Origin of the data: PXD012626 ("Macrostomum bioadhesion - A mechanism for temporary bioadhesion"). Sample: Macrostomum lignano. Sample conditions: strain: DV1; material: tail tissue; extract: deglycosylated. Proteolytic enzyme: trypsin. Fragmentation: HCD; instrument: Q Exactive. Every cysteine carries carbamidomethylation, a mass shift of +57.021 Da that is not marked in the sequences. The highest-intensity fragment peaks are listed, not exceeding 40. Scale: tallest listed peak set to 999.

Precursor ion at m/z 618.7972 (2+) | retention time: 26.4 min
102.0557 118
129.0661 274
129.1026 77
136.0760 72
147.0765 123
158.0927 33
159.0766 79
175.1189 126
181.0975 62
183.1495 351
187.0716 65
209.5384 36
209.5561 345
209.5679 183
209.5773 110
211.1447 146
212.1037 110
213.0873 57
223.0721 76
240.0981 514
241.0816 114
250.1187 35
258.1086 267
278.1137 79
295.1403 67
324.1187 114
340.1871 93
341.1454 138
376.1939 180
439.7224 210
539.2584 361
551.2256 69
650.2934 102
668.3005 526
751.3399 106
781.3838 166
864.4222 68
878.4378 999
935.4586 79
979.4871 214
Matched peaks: 175.1189 (y(1)) | 376.1939 (y(4)) | 539.2584 (y(5)) | 668.3005 (y(6)) | 781.3838 (y(7)) | 878.4378 (y(8)) | 439.7224 (y(8)++) | 979.4871 (y(9)) | 258.1086 (b(2)) | 158.0927 (y(1)-NH3) | 650.2934 (y(6)-H2O) | 240.0981 (b(2)-H2O) | 241.0816 (b(2)-NH3) | 341.1454 (b(3)-H2O) | 102.0557 (a(1)) | 183.1495 (internal-PI-CO) | 211.1447 (internal-PI) | 340.1871 (internal-PIE) | 136.0760 (immonium Y)
Candidate: EQTPIEYSGGR (0.99)
Formula: C52H81N15O20
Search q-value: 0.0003
Neutral mass: 1235.580 Da
Order not fixed by the main ion series: E1-Q2, S8-G10